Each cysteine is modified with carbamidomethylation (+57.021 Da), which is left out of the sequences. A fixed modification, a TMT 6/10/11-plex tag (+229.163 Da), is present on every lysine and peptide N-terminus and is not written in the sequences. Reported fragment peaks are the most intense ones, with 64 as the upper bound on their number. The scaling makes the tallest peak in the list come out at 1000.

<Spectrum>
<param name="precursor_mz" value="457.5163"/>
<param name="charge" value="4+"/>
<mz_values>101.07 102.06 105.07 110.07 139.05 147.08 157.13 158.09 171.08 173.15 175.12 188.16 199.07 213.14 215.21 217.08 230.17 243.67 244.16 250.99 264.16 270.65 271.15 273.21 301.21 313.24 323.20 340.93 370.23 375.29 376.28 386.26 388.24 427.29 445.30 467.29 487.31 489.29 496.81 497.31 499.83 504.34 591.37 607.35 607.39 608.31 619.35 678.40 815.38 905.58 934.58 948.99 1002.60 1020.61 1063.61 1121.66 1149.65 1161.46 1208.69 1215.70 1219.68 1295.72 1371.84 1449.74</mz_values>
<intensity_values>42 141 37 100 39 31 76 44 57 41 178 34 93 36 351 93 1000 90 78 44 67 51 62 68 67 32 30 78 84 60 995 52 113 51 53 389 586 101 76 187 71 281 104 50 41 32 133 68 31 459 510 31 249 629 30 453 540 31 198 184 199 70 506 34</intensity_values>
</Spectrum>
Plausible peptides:
#1 ASTSKSESSQK (0.99)
Formula: C68[13C]12H138N17[15N]3O27; Monoisotopic mass: 1826.0354 Da; Bonds covered: 9 of 10; Protein match: Small ribosomal subunit protein eS6 (RPS6, P62753); Residues: 239-249; Protein's organism: Homo sapiens
Peak labels:
tag ion 230.17
y1 376.28
b6 1020.61
y2-NH3 487.31
b7 1149.65
a7 1121.66
b5²⁺ 467.29
y2 504.34
b6-H2O 1002.60
imm. E 102.06
b2 388.24
y3 591.37
b3 489.29
internal-SE-H2O 199.07
internal-SE 217.08
b2-H2O 370.23
y2-NH3²⁺ 244.16
a1 273.21
y4 678.40
b1 301.21
internal-SK 445.30
internal-SK-H2O 427.29
imm. Q 101.07

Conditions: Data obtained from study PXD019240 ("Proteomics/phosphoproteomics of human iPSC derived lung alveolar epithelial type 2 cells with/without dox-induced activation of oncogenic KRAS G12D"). The sample originates from Homo sapiens. Conditions of this sample: strain: iPSC line with NKX2-1 GFP and SFTPC tdTomato reporters; material: iPSC-derived alveolar epithelial type 2 cells; genotype: doxycycline-inducible KRAS G12D in AAVS1; extract: whole proteome; tmt mix: doxycycline vs vehicle. Proteolysis: trypsin. Analysis was carried out on Q Exactive HF-X. Where isotope peaks gave a fragment's charge, it was converted to its singly charged m/z.